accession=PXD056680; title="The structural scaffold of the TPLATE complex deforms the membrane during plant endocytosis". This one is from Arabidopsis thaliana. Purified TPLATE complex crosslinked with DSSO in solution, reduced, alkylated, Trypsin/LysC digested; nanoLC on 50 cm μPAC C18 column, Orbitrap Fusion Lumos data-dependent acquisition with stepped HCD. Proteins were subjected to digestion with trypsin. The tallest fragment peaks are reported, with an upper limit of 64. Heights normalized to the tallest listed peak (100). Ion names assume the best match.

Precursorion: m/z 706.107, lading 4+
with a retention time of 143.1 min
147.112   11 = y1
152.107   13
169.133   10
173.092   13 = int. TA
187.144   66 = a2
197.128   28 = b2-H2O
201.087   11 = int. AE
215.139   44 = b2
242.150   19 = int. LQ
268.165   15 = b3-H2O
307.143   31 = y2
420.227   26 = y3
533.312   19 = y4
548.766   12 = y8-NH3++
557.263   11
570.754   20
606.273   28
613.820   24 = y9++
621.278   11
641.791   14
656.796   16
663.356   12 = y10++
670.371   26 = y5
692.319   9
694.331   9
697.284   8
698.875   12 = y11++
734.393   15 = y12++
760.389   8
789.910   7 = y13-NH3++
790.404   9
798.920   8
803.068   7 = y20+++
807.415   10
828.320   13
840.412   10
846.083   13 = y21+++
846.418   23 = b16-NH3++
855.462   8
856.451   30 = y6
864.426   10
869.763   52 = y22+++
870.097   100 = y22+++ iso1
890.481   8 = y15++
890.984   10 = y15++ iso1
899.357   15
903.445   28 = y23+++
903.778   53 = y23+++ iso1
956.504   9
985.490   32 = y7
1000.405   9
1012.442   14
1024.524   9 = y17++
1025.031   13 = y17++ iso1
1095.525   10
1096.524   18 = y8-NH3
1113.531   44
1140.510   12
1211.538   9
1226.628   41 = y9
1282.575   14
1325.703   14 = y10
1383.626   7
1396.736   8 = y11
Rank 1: LTAEETEHMALQAAVLQEWHILC[Carbamidomethyl]K
Confidence: 0.99
PTMs: carbamidomethylation on C23
Theoretical neutral mass: 2820.3939 Da
Explained intensity: 70%
Bond coverage: 17 of 23
Measured neutral mass: 2820.399 Da
Order taken from the database: E5-E7, H8-M9, A10-Q12, L16-Q17